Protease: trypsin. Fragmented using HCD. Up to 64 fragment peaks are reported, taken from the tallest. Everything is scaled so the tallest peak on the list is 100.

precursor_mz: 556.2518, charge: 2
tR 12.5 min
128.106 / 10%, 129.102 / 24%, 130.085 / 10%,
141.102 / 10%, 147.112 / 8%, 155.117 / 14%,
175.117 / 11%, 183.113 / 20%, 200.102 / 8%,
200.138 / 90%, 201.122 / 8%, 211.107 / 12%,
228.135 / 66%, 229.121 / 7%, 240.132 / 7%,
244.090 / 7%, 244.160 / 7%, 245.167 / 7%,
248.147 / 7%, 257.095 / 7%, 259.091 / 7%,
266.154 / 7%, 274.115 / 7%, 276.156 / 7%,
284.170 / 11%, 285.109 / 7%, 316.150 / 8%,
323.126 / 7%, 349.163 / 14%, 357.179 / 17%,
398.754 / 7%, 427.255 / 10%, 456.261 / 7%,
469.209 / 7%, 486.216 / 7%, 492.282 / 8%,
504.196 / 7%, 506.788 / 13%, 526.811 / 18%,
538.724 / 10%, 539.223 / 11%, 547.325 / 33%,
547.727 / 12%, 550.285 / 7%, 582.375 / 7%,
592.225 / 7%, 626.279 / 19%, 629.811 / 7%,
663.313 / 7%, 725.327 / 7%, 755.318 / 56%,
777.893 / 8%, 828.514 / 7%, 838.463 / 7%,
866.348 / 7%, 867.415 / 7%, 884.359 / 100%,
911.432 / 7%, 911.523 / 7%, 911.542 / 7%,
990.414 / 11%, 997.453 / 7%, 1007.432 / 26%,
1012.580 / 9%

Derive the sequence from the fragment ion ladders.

Neutral mass 1110.489 Da (precursor m/z 556.2518, 2+).

y ions read from the C-terminal end; the starting point is water plus a proton (19.018):
y1 175.117: +156.099 = R
y(n) 349.163: +174.046 = tentatively S + S
y(n) 626.279: +277.116 = a gap that could be N + Y
y(n) 755.318: +129.039 = E
y(n) 884.359: +129.041 = E
y(n) 997.453: +113.094 = L/I
Subtract the last y ion from the whole peptide (MH+): 114.04 = N

With a proton (1.007) as the starting point, the b ladder from the N-terminus reads:
b2 228.135: +227.128 = a gap that could be A + R, or L/I + N, or Q + V
b3 357.179: +129.044 = E
b4 486.216: +129.037 = E

So far the sequence reads NLEE<277.116><174.046>R, with masses in place of the unread parts. L = Leu or Ile.

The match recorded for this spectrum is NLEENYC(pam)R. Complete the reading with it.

277.116: NY, 277.106 by calculation
174.046: C(pam), 174.046 by calculation
Total: 1110.476 Da calculated, 1110.489 Da from the precursor.

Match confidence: good, 90%
Explained peaks:
- 884.359: y6
- 200.138: a2
- 228.135: b2
- 755.318: y5
- 626.279: y4
- 357.179: b3
- 349.163: y2
- 211.107: b2-NH3
- 547.727: p-NH3++
- 175.117: y1
- 866.348: y6-H2O
- 997.453: y7
- 259.091: int(EE)
- 486.216: b4